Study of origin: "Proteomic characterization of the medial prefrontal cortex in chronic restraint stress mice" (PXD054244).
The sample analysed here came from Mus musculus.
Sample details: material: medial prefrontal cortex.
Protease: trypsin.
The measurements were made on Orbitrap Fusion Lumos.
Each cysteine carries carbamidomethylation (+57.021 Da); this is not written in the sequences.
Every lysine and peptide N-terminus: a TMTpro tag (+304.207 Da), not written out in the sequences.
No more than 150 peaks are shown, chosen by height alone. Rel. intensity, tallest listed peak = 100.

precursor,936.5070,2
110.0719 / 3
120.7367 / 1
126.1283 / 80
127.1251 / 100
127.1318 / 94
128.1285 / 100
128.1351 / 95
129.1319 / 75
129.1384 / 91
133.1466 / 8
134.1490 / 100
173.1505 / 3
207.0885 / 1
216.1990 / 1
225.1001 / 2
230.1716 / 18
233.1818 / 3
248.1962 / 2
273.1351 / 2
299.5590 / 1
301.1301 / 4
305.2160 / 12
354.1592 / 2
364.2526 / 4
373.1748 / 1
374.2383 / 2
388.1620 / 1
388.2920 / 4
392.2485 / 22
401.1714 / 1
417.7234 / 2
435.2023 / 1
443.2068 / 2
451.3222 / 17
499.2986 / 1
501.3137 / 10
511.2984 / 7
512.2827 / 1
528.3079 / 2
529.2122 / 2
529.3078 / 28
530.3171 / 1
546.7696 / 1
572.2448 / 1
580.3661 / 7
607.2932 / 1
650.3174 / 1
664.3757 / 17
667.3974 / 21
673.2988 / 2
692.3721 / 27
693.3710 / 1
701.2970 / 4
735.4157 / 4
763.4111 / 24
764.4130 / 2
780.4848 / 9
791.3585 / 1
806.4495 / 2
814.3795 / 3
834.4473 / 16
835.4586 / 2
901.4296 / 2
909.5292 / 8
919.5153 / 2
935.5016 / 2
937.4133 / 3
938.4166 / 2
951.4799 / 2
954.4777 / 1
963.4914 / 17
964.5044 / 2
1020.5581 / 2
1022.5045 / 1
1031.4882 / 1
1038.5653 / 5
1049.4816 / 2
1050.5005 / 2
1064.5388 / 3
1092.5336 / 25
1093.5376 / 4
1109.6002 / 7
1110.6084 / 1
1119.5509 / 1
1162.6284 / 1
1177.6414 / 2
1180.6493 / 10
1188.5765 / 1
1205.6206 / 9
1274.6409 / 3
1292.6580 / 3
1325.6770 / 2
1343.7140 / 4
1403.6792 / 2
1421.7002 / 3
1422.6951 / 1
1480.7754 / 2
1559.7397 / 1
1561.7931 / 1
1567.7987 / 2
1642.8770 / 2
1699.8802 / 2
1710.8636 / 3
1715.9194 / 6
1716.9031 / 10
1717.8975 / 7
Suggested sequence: SHYAAEEISEK
Confidence: 0.99
PTMs: only the fixed ones; Chemical formula: C70[13C]14H132N16[15N]4O27; Precursor error: +3.9 ppm; Share of listed intensity explained: 90%; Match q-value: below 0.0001; Precursor neutral mass: 1870.999 Da; Order taken from the database: none
Ion assignments: y1 (451.3222) | y2 (580.3661) | y3 (667.3974) | y4 (780.4848) | y5 (909.5292) | y6 (1038.5653) | y7 (1109.6002) | y8 (1180.6493) | y9 (1343.7140) | y10 (1480.7754) | b1 (392.2485) | b2 (529.3078) | b3 (692.3721) | b4 (763.4111) | b5 (834.4473) | b5^2 (417.7234) | b6 (963.4914) | b7 (1092.5336) | b7^2 (546.7696) | b8 (1205.6206) | b9 (1292.6580) | b10 (1421.7002) | y6-H2O (1020.5581) | y8-H2O (1162.6284) | b2-H2O (511.2984) | b9-H2O (1274.6409) | b10-H2O (1403.6792) | a1 (364.2526) | a2 (501.3137) | a3 (664.3757) | a4 (735.4157) | a5 (806.4495) | a6 (935.5016) | a7 (1064.5388) | int. HY-CO (273.1351) | int. HY (301.1301) | int. AAEE (401.1714) | int. HYAA (443.2068) | immonium H (110.0719) | cleaved tag (305.2160) | reporter ion (126.1283) | reporter ion (127.1251) | reporter ion (127.1318) | reporter ion (128.1285) | reporter ion (128.1351) | reporter ion (129.1319) | reporter ion (129.1384) | reporter ion (133.1466) | reporter ion (134.1490) | b3 iso1 (693.3710) | b4 iso1 (764.4130) | b7 iso1 (1093.5376) | y7 iso1 (1110.6084) | b10 iso1 (1422.6951)